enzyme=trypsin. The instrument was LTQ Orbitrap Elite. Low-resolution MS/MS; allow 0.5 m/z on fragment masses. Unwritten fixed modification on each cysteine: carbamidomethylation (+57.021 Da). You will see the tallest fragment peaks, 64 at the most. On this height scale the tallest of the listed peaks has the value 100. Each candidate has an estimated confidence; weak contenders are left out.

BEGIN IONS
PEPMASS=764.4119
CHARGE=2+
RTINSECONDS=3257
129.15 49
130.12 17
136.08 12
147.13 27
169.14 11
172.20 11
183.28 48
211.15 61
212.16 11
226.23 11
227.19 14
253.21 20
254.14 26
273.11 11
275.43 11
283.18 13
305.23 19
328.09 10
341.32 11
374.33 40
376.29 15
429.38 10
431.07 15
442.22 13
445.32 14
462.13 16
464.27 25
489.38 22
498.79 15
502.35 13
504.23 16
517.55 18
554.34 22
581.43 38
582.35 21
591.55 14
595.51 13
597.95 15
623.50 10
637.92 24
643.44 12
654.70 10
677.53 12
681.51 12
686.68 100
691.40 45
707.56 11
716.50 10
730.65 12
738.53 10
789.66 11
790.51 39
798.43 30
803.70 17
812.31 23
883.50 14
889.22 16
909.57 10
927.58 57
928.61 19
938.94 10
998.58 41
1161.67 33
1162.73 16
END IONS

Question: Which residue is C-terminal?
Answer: Lysine (K)

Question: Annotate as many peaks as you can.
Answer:
* 147.13 = y1
* 305.23 = y3
* 376.29 = y4
* 489.38 = y5
* 691.40 = y7
* 790.51 = y8
* 927.58 = y9
* 464.27 = y9^2
* 998.58 = y10
* 1161.67 = y11
* 581.43 = y11^2
* 637.92 = y12^2
* 686.68 = y13^2
* 254.14 = b3
* 738.53 = b7
* 909.57 = y9-18
* 129.15 = a2
* 226.23 = a3
* 502.35 = a5
* 136.08 = imm. Y
* 928.61 = y9 isotope
* 1162.73 = y11 isotope

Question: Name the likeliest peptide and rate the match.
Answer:
  GVPLYAHVSDLAGTK, confident